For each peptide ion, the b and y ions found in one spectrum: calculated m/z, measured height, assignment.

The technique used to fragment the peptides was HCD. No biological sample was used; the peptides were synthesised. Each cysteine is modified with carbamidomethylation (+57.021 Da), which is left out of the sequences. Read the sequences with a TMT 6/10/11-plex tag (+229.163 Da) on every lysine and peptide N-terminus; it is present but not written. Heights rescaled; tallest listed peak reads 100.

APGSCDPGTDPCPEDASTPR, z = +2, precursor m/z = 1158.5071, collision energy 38
175.119 5 (y_1), 272.172 13 (y_2), 301.207 56 (b_1), 373.219 1 (y_3), 398.260 2 (b_2), 455.282 4 (b_3), 460.251 3 (y_4), 531.289 57 (y_5),
542.314 5 (b_4), 646.315 9 (y_6), 702.344 4 (b_5), 750.325 1 (y_14 2+), 817.371 63 (b_6), 872.411 10 (y_8), 971.445 1 (b_8), 1008.407 2 (y_19 2+),
1032.442 1 (y_9), 1129.494 100 (y_10), 1187.520 20 (b_10), 1244.521 3 (y_11), 1499.643 18 (y_14)

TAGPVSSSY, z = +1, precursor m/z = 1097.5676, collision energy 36
182.081 2 (y_1), 269.113 9 (y_2), 331.218 79 (b_1), 402.255 74 (b_2), 443.177 2 (y_4), 459.276 100 (b_3), 556.329 19 (b_4), 639.298 6 (y_6),
655.398 49 (b_5), 696.320 2 (y_7), 742.430 34 (b_6), 829.462 14 (b_7), 916.494 7 (b_8)

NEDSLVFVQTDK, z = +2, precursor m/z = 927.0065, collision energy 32
344.213 15 (b_1), 376.276 100 (y_1), 473.256 17 (b_2), 491.303 16 (y_2), 588.283 70 (b_3), 592.350 27 (y_3), 675.315 25 (b_4), 720.409 43 (y_4),
788.399 48 (b_5), 819.477 27 (y_5), 887.467 68 (b_6), 966.546 52 (y_6), 1034.536 41 (b_7), 1065.614 21 (y_7), 1133.604 30 (b_8), 1178.698 7 (y_8),
1261.663 12 (b_9), 1265.730 33 (y_9), 1362.710 4 (b_10), 1380.757 10 (y_10), 1477.737 28 (b_11), 1509.800 5 (y_11)